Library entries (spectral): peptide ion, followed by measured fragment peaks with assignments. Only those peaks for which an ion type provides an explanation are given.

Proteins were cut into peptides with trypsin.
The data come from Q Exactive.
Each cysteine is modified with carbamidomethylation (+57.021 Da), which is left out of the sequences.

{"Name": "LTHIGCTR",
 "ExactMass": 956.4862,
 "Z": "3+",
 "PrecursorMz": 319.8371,
 "ions": [[110.072, 100, "Imm-H"], [133.043, 4, "Imm-C(cam)"], [175.119, 20, "y1"], [197.128, 3, "b2-H2O"], [276.165, 4, "y2"], [352.200, 3, "b3"], [476.197, 4, "y4-NH3"], [493.220, 61, "y4"], [606.305, 100, "y5"], [743.364, 23, "y6"]]}
Confidence: 99%